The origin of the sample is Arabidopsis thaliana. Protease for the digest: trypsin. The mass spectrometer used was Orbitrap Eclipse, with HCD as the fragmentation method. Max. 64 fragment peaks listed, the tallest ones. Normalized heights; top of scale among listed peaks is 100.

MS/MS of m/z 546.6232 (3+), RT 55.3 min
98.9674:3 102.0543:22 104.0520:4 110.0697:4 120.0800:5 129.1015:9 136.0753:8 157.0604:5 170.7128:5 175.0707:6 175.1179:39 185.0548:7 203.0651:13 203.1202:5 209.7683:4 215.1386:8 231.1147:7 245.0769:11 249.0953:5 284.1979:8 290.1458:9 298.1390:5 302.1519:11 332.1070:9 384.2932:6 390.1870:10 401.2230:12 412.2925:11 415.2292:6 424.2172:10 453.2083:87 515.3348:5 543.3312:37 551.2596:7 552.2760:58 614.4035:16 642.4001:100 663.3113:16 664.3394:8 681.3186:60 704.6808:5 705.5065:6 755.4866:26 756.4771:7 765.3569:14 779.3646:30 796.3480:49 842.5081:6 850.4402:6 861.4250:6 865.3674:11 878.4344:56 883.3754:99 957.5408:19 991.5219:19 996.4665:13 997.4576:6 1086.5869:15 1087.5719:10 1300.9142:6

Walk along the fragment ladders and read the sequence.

At charge 3+, a precursor m/z of 546.6232 gives a neutral mass of 1636.848 Da.

From the C-terminus, the y series, with water plus one proton (19.018) as its origin:
y1 175.1179: +156.1001 = R
y2 290.1458: +115.0279 = D
y3 453.2083: +163.0625 = Y
y4 552.2760: +99.0677 = V
y5 681.3186: +129.0426 = E
y6 796.3480: +115.0294 = D
y7 883.3754: +87.0274 = S
y8 996.4665: +113.0911 = L/I
Taking the last y ion from MH+ leaves 641.39 = residues left unassigned

The b series goes from the N-terminus, and its starting value is a proton (1.007):
b ion 412.2925: +411.2852 = residues left unassigned
b ion 543.3312: +131.0387 = M
b ion 642.4001: +99.0689 = V
b ion 755.4866: +113.0865 = L/I
b ion 842.5081: +87.0215 = S
b ion 957.5408: +115.0327 = D
b ion 1086.5869: +129.0461 = E

These steps get as far as [411.2852 Da]MVLSDEVYDR, leaving the gaps open. Leu and Ile weigh the same, so both are written L.

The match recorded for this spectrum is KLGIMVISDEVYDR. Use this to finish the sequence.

Gap 411.2852 -> KLGI (411.285)
Calculated mass 1636.849 Da; observed 1636.848 Da.

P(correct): 99%
Peak assignments:
ion	m/z
b6	642.4001
y7	883.3754
y3	453.2083
y5	681.3186
y4	552.2760
y6	796.3480
y1	175.1179
b5	543.3312
b7	755.4866
imm E	102.0543
b9	957.5408
a6	614.4035
y5-H2O	663.3113
b10	1086.5869
y8	996.4665
int SD	203.0651
int GIMV	401.2230
int DE	245.0769
int GIM	302.1519
y7-H2O	865.3674
b4	412.2925
int SDE	332.1070
y2	290.1458
imm Y	136.0753
int LGI	284.1979
int MV	231.1147
int SD-H2O	185.0548
b8	842.5081
int SD-CO	175.0707
a4	384.2932
int MV-CO	203.1202
a5	515.3348
imm M	104.0520